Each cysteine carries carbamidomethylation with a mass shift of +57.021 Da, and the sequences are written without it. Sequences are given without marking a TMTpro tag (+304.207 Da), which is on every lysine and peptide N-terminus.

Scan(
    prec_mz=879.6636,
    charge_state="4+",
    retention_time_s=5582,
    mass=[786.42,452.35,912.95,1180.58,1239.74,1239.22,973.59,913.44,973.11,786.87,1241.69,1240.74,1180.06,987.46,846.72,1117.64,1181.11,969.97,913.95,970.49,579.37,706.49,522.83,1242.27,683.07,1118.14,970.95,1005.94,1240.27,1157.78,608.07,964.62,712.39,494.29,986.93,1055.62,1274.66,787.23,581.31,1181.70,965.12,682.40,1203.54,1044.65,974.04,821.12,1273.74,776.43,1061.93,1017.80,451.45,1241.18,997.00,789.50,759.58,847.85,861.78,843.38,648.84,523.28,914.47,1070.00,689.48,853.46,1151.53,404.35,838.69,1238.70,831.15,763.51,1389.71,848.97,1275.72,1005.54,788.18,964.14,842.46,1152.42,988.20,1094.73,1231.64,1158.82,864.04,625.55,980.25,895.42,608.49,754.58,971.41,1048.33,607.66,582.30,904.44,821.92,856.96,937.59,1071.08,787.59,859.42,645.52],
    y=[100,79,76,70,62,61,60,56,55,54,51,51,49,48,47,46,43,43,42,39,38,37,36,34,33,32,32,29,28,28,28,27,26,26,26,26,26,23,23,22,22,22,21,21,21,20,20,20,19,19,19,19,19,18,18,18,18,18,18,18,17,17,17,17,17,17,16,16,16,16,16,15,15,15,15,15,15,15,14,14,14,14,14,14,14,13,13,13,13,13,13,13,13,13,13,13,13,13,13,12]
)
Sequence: FPPLGGGGGIGYEANPGVPPATMSGSMMGSDM[Oxidation]R (moderate); else FPPLGGGGGIGYEANPGVPPATMSGSMM[Oxidation]GSDMR (very low); else FPPLGGGGGIGYEANPGVPPATMSGSM[Oxidation]MGSDMR (very low); else FPPLGGGGGIGYEANPGVPPATM[Oxidation]SGSMMGSDMR (very low)
From protein: Splicing factor, proline- and glutamine-rich (SFPQ, P23246); Organism: Homo sapiens
Assignments, taking the likeliest candidate: [(786.42, "y15++"), (452.35, "b1"), (912.95, "y18++"), (973.11, "b18++"), (1180.06, "y23++"), (987.46, "y9"), (969.97, "y19++"), (1157.78, "b10"), (712.39, "y6"), (581.31, "y5"), (1044.65, "b9"), (759.58, "b4"), (843.38, "y7"), (1070.00, "y21++ or b20++"), (689.48, "y13++ or b12++"), (1151.53, "y22++"), (1005.54, "y20++"), (1158.82, "b10 13C")]

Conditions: Material from Homo sapiens was analysed. Conditions of this sample: material: cultured cells; extract: OOPS interface (RNA-bound proteins); mixed conditions: mesothelioma patient-derived cell lines 7T, 8T, 13T and healthy primary control cells. The proteins had been digested by trypsin. The mass spectrometer used was Orbitrap Fusion Lumos, with CID as the fragmentation method. Low-resolution MS/MS; allow 0.5 m/z on fragment masses.